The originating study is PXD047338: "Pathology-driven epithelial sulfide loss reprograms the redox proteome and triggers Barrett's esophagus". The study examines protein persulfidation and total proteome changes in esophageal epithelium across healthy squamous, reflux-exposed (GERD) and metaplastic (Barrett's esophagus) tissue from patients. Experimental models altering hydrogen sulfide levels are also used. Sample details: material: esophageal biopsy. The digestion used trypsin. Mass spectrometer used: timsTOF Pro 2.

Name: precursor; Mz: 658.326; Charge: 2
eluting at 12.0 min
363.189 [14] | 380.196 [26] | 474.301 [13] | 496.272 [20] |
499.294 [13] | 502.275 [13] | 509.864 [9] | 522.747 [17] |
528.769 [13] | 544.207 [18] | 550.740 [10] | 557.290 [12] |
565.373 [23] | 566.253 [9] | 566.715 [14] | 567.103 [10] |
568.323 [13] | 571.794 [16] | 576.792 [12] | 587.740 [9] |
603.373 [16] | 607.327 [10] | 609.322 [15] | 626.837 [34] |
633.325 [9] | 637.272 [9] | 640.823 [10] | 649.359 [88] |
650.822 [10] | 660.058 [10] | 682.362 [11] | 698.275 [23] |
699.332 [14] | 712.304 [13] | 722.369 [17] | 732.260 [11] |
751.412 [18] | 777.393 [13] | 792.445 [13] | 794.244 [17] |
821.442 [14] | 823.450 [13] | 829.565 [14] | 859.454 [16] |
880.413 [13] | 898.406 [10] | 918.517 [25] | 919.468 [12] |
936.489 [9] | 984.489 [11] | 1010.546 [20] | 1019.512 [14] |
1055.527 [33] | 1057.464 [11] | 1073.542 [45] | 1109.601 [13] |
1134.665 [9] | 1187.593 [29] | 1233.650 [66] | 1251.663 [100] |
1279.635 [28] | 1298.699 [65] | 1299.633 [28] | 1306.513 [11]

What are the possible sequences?
ELHDAM(ox)KGLGTK
Certainty: 0.90
Competing matches: none found

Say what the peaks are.
380.20: b3 | 528.77: y10-NH3(2+) | 566.25: b5 | 603.37: y6 | 821.44: y8 | 880.41: b8-H2O | 898.41: b8 | 919.47: y9-NH3 | 936.49: y9 | 1055.53: y10-H2O | 1073.54: y10

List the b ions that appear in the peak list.
b3, b5 and b8.

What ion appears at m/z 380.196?
Ion: b3. m/z: 380.196. Corresponds to the first 3 residues (ELH), charge 1+.

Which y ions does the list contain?
y6, y8, y9 and y10.